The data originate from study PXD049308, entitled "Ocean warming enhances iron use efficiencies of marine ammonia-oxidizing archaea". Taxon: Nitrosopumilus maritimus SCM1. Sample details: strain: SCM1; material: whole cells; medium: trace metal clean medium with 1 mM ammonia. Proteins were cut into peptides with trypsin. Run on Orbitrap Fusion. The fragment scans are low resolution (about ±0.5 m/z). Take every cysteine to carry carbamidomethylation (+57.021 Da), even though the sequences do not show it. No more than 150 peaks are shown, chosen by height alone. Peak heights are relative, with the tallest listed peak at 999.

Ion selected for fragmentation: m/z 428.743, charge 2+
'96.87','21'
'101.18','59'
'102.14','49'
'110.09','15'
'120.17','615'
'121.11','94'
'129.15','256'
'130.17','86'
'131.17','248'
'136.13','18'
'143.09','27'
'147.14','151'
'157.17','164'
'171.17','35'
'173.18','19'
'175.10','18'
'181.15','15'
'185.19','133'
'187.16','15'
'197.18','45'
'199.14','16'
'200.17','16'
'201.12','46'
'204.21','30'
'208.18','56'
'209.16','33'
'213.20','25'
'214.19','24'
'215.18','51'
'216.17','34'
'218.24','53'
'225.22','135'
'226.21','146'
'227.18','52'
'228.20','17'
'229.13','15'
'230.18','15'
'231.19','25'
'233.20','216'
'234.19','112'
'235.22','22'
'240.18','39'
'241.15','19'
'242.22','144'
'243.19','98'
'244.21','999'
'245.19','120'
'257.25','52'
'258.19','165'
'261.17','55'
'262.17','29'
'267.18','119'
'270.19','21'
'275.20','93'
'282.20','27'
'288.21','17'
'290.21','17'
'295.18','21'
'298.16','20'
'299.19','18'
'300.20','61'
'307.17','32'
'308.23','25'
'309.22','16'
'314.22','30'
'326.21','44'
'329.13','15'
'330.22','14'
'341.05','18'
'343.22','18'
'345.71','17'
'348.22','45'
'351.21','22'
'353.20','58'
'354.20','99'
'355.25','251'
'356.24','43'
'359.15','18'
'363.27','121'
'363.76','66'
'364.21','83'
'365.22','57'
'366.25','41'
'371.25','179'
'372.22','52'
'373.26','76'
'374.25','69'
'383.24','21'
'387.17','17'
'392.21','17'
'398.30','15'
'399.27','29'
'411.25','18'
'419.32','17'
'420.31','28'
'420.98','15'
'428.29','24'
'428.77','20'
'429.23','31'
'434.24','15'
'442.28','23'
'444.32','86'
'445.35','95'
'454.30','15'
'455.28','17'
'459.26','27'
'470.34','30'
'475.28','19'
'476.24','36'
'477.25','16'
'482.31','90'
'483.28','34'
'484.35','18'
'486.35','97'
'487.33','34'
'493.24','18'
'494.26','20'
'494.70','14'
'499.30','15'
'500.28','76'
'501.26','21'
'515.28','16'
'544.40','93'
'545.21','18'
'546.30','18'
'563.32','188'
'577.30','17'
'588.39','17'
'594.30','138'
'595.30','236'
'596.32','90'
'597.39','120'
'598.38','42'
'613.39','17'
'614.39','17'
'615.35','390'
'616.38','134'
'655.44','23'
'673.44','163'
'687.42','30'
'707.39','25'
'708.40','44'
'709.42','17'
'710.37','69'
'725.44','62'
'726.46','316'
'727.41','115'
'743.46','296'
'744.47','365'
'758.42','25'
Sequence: IQEIEPK (0.99)
Modifications: none
Matched intensity: 40%
Taxon: Nitrosopumilus maritimus
Fragment annotation: 129.15 y1-H2O, 147.14 y1, 225.22 b2-NH3, 226.21 y2-H2O, 242.22 b2, 244.21 y2, 353.20 b3-H2O, 354.20 b3-NH3, 355.25 y3-H2O, 371.25 b3, 373.26 y3, 486.35 y4, 487.33 y4 13C, 595.30 b5-H2O, 597.39 y5-H2O, 615.35 y5, 616.38 y5 13C, 710.37 b6, 725.44 y6-H2O, 726.46 y6-NH3, 727.41 y6-NH3 13C, 743.46 y6